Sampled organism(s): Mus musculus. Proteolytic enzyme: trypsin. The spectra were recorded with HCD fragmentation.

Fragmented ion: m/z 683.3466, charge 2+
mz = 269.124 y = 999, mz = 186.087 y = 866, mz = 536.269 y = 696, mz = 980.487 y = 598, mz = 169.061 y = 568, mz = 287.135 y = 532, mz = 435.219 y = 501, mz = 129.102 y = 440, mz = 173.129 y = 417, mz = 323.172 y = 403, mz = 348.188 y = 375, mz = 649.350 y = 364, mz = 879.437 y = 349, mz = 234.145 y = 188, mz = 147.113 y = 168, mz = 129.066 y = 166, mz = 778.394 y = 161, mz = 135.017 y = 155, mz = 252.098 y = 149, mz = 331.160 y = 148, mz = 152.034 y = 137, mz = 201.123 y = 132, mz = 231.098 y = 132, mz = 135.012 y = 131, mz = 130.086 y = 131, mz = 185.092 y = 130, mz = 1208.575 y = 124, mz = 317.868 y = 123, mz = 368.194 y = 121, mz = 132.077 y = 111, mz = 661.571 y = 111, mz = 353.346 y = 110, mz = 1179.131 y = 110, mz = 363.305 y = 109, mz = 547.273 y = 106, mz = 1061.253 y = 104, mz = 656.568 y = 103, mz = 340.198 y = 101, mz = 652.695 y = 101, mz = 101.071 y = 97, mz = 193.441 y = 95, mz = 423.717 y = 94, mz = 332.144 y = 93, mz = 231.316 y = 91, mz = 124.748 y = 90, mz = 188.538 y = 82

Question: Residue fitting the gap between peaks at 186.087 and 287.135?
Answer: Gap 101.048: threonine (T), residue mass 101.048.

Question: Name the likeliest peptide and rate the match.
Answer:
1. GQTVTTEITSNSK | 0.99

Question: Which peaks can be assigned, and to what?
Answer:
147.113 y(1)
234.145 y(2)
348.188 y(3)
435.219 y(4)
536.269 y(5)
649.350 y(6)
778.394 y(7)
879.437 y(8)
980.487 y(9)
186.087 b(2)
287.135 b(3)
129.102 y(1)-H2O
130.086 y(1)-NH3
331.160 y(3)-NH3
169.061 b(2)-NH3
269.124 b(3)-H2O
368.194 b(4)-H2O
173.129 TV-CO internal
201.123 TV internal
231.098 TE internal
332.144 TTE internal
101.071 immonium Q

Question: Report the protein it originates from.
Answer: Mucin-4 (Muc4, Q8JZM8), residues 3024 to 3036.

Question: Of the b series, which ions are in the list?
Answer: b2 and b3.

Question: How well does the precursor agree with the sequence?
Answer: The m/z should be 683.3464 in theory, so the error is +0.2 ppm.

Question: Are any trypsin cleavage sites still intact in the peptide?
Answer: There are none.